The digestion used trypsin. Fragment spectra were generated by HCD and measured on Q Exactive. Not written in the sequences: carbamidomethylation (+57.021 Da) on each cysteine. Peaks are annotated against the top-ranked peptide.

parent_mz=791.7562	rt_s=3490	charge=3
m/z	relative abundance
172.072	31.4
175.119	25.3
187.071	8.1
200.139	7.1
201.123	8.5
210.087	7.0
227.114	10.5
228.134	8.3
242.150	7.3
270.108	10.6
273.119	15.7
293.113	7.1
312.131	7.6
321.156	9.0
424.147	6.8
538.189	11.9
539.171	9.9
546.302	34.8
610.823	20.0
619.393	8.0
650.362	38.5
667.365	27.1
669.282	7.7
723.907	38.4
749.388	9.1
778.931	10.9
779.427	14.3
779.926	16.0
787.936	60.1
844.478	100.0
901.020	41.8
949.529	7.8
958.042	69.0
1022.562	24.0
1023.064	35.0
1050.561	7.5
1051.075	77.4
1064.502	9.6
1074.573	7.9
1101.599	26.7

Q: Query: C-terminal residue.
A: Arginine [R].

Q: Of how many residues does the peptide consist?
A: 21 amino acid residues.

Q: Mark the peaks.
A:
- b2, 172.07
- y1, 175.12
- internal GE, 187.07
- internal NL-CO, 200.14
- internal NL, 228.13
- internal LQ, 242.15
- b3, 273.12
- b4-H2O, 312.13
- y2-NH3, 321.16
- y9++, 546.30
- y10++, 610.82
- y5, 650.36
- y11++, 667.37
- b7-NH3, 669.28
- y12++, 723.91
- y13-H2O++, 778.93
- y13-NH3++, 779.43
- y13-NH3++ 13C, 779.93
- y13++, 787.94
- y14++, 844.48
- y15++, 901.02
- y16-NH3++, 949.53
- y16++, 958.04
- y17++, 1022.56
- y17++ 13C, 1023.06
- y18++, 1051.08
- y9-NH3, 1074.57
- y19++, 1101.60

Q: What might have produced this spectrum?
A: GNTGENLLQLLEGRLDNVVYR
Confidence: near certain

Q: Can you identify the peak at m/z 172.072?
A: m/z 172.072 is assigned as b2, that is, the first 2 residues (GN), charge 1+.

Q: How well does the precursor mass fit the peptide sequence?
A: Using the theoretical m/z of 791.7556, one obtains an error of +0.8 ppm.

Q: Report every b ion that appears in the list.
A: b2 and b3.

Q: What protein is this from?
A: Small ribosomal subunit protein uS4 (rpsD, B6EPU8), residues 84 to 104.